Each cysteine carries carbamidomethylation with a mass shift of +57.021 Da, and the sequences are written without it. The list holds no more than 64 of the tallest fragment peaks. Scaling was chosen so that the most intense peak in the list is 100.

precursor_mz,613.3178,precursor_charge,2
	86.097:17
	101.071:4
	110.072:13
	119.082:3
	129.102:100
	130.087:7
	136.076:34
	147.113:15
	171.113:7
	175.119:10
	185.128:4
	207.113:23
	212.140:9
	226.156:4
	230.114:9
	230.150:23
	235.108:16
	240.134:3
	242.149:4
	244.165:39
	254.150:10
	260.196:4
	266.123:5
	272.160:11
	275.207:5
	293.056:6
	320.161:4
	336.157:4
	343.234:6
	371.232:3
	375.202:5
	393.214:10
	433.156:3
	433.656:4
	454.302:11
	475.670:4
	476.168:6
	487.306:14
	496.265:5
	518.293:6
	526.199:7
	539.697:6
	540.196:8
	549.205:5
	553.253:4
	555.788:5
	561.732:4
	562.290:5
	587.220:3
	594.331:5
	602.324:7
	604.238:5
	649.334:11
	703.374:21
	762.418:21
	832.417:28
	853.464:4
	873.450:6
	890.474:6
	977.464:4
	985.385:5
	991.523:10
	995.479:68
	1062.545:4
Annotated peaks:
129.102 y1-H2O
136.076 Imm-Y
207.113 a2
762.418 y6
86.097 Imm-L/I
235.108 b2
147.113 y1
649.334 y5
991.523 y8
130.087 y1-NH3
873.450 y7-NH3
518.293 y4
890.474 y7
496.265 y8++
275.207 y2
101.071 Imm-Q
336.157 b3
Candidate sequences:
- YATQLMNEKK - confident, 99%
Modifications: none
Formula: C53H88N14O17S
Mass error: +3.1 ppm
Explained intensity: 40%
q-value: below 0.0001
Precursor neutral mass: 1224.621 Da
Order taken from the database: Y1-A2, N7-E8
Likely also present: TKYETDAIQR [z=2] - y1 175.119, b2 230.150, b3 393.214, y5 602.324, y6 703.374, y7 832.417, y8 995.479

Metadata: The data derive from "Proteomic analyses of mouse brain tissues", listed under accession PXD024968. organism=Mus musculus. Proteolysis: trypsin. Note that the data were acquired on Q Exactive HF with HCD fragmentation.